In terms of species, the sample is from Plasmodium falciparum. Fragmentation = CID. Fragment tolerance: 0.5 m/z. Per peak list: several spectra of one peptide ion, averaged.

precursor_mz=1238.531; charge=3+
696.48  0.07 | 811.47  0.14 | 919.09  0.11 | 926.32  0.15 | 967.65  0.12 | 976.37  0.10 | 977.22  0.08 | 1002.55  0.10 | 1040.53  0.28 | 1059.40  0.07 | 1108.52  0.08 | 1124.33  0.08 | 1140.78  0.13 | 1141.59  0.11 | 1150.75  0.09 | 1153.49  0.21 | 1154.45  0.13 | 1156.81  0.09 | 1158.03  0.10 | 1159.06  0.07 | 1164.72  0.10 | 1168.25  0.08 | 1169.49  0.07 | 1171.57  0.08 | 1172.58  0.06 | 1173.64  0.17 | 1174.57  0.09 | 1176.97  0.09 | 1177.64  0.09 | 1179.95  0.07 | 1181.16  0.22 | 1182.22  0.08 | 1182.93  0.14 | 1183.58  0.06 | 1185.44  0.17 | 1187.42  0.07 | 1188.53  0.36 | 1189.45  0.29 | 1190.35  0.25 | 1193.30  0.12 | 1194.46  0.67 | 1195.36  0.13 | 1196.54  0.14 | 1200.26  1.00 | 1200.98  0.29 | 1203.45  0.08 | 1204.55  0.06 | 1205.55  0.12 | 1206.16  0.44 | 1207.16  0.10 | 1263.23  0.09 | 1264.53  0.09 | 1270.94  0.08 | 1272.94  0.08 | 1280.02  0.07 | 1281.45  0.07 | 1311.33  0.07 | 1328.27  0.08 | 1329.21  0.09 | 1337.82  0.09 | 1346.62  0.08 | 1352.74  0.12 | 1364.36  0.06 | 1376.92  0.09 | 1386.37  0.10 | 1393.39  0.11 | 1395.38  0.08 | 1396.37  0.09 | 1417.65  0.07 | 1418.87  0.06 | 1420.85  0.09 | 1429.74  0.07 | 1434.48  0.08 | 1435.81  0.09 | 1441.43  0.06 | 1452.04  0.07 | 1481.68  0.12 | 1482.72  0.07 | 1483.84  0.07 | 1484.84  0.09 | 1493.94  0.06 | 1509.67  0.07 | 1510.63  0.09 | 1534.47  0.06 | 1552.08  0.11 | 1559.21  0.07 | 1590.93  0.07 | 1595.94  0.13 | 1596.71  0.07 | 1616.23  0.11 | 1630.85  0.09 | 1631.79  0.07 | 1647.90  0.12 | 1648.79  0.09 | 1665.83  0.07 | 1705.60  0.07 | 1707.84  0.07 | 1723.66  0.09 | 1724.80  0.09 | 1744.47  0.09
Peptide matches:
* INGTNIDEMNHIENQLNS(ph)SNNQLNDDNYNASK (moderate)
* INGTNIDEMNHIENQLNSS(ph)NNQLNDDNYNASK (very low)
Identified fragments (best match): [(1206.16, "p-H3PO4³⁺"), (1040.53, "y_9"), (1153.49, "y_10"), (926.32, "y_8"), (811.47, "y_7"), (1595.94, "b_14"), (1154.45, "y_10 iso1"), (1481.68, "b_13"), (1352.74, "b_12"), (919.09, "b_16²⁺"), (976.37, "b_17²⁺"), (1724.80, "b_15 iso1"), (1723.66, "b_15"), (1337.82, "b_23²⁺"), (1168.25, "b_21-H3PO4²⁺"), (1665.83, "y_15-H3PO4"), (696.48, "y_6"), (1482.72, "b_13 iso1"), (1493.94, "y_25²⁺")]